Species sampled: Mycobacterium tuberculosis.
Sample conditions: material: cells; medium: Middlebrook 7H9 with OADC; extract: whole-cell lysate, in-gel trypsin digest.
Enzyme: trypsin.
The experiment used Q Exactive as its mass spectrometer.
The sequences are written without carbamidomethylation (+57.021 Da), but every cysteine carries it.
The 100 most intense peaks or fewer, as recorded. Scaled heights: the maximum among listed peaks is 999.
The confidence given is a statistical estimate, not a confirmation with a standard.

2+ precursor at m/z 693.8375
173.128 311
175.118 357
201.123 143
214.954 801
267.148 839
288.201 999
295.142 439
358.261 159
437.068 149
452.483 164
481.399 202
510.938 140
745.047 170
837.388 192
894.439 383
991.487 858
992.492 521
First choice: FFTPGEFSADLR
Probability correct: 90%
Mods: none
Chemical formula: C65H91N15O19
Theoretical neutral mass: 1385.6616 Da
Explained intensity: 64%
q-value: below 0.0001
Taxon: Mycobacterium tuberculosis
Precursor neutral mass: 1385.660 Da
Order taken from the database: G5-D10
Interpreted peaks: y2 = 288.201, y9 = 991.487, a2 = 267.148, y9 13C = 992.492, b2 = 295.142, y8 = 894.439, y1 = 175.118